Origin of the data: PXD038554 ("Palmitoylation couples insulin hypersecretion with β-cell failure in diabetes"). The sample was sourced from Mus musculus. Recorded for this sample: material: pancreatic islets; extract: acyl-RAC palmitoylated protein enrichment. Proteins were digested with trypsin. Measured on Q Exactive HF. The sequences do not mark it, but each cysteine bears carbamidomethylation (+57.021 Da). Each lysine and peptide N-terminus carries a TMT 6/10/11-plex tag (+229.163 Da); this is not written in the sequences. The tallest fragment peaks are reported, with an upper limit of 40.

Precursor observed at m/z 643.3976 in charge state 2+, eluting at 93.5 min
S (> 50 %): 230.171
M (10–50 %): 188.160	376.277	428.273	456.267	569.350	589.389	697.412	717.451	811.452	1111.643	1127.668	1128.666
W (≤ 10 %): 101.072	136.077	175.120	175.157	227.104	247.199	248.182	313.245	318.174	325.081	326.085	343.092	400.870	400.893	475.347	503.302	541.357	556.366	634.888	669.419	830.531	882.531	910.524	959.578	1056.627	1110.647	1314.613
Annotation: 376.277 y1 +K | 475.347 y2 +V | 589.389 y3 +N | 717.451 y4 +Q | 830.531 y5 +I | 959.578 y6 +E | 456.267 b2 +PE | 569.350 b3 +I | 697.412 b4 +Q | 811.452 b5 +N | 910.524 b6 +V | 428.273 a2 | 541.357 a3 | 669.419 a4 | 882.531 a6 | 634.888 p-NH3^2+ | 101.072 immonium Q | 230.171 cleaved tag
Best candidate: PEIQNVK
Match confidence: very strong
Elemental formula: C52[13C]8H102N12[15N]2O16
Theoretical neutral mass: 1284.7807 Da
Mass error: -0.1 ppm
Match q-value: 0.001
Order not shown by the fragments: none